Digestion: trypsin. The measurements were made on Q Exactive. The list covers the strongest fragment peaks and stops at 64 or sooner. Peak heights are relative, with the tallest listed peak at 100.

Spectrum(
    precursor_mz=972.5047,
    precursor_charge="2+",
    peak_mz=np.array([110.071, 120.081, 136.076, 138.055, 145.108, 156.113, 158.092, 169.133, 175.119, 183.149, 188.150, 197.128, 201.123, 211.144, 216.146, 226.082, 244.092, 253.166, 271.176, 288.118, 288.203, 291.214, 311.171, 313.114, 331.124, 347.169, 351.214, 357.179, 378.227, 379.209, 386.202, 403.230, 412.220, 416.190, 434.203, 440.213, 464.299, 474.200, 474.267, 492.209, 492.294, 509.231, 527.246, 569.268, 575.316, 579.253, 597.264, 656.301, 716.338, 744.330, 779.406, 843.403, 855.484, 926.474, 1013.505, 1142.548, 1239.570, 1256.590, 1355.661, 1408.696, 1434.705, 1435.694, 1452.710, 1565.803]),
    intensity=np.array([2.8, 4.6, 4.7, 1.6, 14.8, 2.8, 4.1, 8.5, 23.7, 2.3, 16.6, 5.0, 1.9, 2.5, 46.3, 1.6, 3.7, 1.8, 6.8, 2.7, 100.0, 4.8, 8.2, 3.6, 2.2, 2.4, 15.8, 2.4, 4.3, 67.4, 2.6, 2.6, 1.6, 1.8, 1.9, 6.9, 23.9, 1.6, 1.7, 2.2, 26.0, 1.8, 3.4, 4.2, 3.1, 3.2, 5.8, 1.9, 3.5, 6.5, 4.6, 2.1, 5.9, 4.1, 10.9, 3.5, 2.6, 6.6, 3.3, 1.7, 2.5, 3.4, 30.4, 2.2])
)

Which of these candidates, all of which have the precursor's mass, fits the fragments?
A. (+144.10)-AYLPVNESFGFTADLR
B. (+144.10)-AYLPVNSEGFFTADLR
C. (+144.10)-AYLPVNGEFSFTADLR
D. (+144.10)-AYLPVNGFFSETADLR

A: (+144.10)-AYLPVNESFGFTADLR. In terms of matched b and y ions, the counts are 16 for A, 14 for B, 13 for C and 13 for D.

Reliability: very strong, 99%
Identified fragments:
y2	288.203
b2	379.209
b1	216.146
y13	1452.710
b3	492.294
a3	464.299
y1	175.119
a1	188.150
a2	351.214
whole tag	145.108
y9	1013.505
internal PV-CO	169.133
internal PVN	311.171
internal PVNE	440.213
y2-NH3	271.176
y11	1256.590
internal PV	197.128
imm. Y	136.076
y7	779.406
imm. F	120.081
y1-NH3	158.092
y8	926.474
internal NE	244.092
internal NES-H2O	313.114
y10	1142.548
y13-NH3	1435.694
internal PVNES	527.246
y12	1355.661
y5	575.316
internal TAD	288.118
y3-NH3	386.202
y11-NH3	1239.570
y3	403.230
internal LP	211.144
y13-H2O	1434.705
internal LP-CO	183.149
y14	1565.803
internal NES	331.124
y4	474.267
internal NE-H2O	226.082